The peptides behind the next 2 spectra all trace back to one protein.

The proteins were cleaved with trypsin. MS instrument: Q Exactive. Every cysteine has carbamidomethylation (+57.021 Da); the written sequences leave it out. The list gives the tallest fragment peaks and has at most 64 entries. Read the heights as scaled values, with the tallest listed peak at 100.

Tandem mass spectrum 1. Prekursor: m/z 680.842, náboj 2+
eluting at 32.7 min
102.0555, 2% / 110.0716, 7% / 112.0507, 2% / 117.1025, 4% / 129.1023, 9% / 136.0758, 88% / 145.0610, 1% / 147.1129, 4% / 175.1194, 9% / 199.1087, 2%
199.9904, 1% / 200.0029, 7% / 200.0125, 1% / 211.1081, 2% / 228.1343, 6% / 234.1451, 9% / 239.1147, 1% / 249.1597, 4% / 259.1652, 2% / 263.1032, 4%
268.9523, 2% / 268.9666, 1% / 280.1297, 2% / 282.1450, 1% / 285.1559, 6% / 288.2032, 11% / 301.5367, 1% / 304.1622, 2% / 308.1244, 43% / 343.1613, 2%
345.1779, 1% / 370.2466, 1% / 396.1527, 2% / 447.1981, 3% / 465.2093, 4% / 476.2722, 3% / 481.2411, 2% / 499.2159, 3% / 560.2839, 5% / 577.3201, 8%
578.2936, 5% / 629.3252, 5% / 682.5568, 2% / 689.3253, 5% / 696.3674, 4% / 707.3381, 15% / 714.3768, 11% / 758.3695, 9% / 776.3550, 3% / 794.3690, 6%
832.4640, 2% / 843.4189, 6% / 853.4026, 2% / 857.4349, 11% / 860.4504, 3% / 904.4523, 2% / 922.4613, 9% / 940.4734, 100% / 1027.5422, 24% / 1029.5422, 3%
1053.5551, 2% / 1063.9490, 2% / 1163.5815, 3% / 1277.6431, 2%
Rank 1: SGYLPEHTLESK 99%
Assignments:
102.0555, 2% = imm. E / 110.0716, 7% = imm. H / 112.0507, 2% = unknown / 117.1025, 4% = unknown / 129.1023, 9% = y1-H2O / 136.0758, 88% = imm. Y / 145.0610, 1% = b2 / 147.1129, 4% = y1 / 175.1194, 9% = unknown / 199.1087, 2% = unknown
199.9904, 1% = unknown / 200.0029, 7% = unknown / 200.0125, 1% = unknown / 211.1081, 2% = unknown / 228.1343, 6% = unknown / 234.1451, 9% = y2 / 239.1147, 1% = int HT / 249.1597, 4% = unknown / 259.1652, 2% = unknown / 263.1032, 4% = unknown
268.9523, 2% = unknown / 268.9666, 1% = unknown / 280.1297, 2% = a3 / 282.1450, 1% = unknown / 285.1559, 6% = unknown / 288.2032, 11% = unknown / 301.5367, 1% = unknown / 304.1622, 2% = unknown / 308.1244, 43% = b3 / 343.1613, 2% = unknown
345.1779, 1% = y3-H2O / 370.2466, 1% = unknown / 396.1527, 2% = unknown / 447.1981, 3% = unknown / 465.2093, 4% = int PEHT / 476.2722, 3% = y4 / 481.2411, 2% = int EHTL / 499.2159, 3% = unknown / 560.2839, 5% = unknown / 577.3201, 8% = y5
578.2936, 5% = int PEHTL / 629.3252, 5% = unknown / 682.5568, 2% = unknown / 689.3253, 5% = unknown / 696.3674, 4% = y6-H2O / 707.3381, 15% = int PEHTLE / 714.3768, 11% = y6 / 758.3695, 9% = unknown / 776.3550, 3% = unknown / 794.3690, 6% = unknown
832.4640, 2% = unknown / 843.4189, 6% = y7 / 853.4026, 2% = unknown / 857.4349, 11% = unknown / 860.4504, 3% = unknown / 904.4523, 2% = unknown / 922.4613, 9% = y8-H2O / 940.4734, 100% = y8 / 1027.5422, 24% = unknown / 1029.5422, 3% = unknown
1053.5551, 2% = y9 / 1063.9490, 2% = unknown / 1163.5815, 3% = unknown / 1277.6431, 2% = unknown

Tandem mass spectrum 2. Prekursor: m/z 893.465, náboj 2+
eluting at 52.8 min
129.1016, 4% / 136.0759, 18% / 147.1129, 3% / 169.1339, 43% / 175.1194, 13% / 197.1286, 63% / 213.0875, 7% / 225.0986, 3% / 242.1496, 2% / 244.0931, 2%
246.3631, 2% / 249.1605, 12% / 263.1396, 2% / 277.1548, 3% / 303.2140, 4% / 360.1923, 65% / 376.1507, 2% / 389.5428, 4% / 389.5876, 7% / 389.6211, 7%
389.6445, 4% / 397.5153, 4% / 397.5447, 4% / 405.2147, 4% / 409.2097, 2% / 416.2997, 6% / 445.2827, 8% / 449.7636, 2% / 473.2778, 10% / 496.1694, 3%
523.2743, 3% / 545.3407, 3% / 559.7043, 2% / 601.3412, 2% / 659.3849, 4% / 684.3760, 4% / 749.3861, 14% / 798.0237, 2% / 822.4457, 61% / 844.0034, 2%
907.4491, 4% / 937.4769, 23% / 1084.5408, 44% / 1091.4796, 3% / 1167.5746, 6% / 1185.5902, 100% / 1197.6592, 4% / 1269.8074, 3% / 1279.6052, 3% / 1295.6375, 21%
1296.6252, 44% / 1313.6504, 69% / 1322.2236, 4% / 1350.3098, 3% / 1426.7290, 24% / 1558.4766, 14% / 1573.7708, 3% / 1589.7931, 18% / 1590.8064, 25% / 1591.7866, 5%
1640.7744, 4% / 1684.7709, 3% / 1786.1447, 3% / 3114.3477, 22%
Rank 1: PVYLQTFDYNELKR 99%
Assignments:
129.1016, 4% = unknown / 136.0759, 18% = imm. Y / 147.1129, 3% = unknown / 169.1339, 43% = a2 / 175.1194, 13% = y1 / 197.1286, 63% = b2 / 213.0875, 7% = unknown / 225.0986, 3% = unknown / 242.1496, 2% = int LQ / 244.0931, 2% = int NE
246.3631, 2% = unknown / 249.1605, 12% = int YL-CO / 263.1396, 2% = int VY / 277.1548, 3% = int YL / 303.2140, 4% = y2 / 360.1923, 65% = b3 / 376.1507, 2% = unknown / 389.5428, 4% = unknown / 389.5876, 7% = unknown / 389.6211, 7% = unknown
389.6445, 4% = unknown / 397.5153, 4% = unknown / 397.5447, 4% = unknown / 405.2147, 4% = int YLQ / 409.2097, 2% = unknown / 416.2997, 6% = y3 / 445.2827, 8% = a4 / 449.7636, 2% = unknown / 473.2778, 10% = b4 / 496.1694, 3% = unknown
523.2743, 3% = unknown / 545.3407, 3% = y4 / 559.7043, 2% = unknown / 601.3412, 2% = b5 / 659.3849, 4% = y5 / 684.3760, 4% = b6-H2O / 749.3861, 14% = unknown / 798.0237, 2% = unknown / 822.4457, 61% = y6 / 844.0034, 2% = unknown
907.4491, 4% = unknown / 937.4769, 23% = y7 / 1084.5408, 44% = y8 / 1091.4796, 3% = unknown / 1167.5746, 6% = y9-H2O / 1185.5902, 100% = y9 / 1197.6592, 4% = unknown / 1269.8074, 3% = unknown / 1279.6052, 3% = unknown / 1295.6375, 21% = y10-H2O
1296.6252, 44% = y10-NH3 / 1313.6504, 69% = y10 / 1322.2236, 4% = unknown / 1350.3098, 3% = unknown / 1426.7290, 24% = y11 / 1558.4766, 14% = unknown / 1573.7708, 3% = unknown / 1589.7931, 18% = y12 / 1590.8064, 25% = y12 isotope / 1591.7866, 5% = unknown
1640.7744, 4% = unknown / 1684.7709, 3% = unknown / 1786.1447, 3% = unknown / 3114.3477, 22% = unknown

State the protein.
glycerophosphodiester phosphodiesterase (glpQ, A0AAE6IW36, Treponema phagedenis).

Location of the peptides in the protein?
SGYLPEHTLESK (35-46), PVYLQTFDYNELKR (199-212).

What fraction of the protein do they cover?
26 of 357 amino acid residues (7%).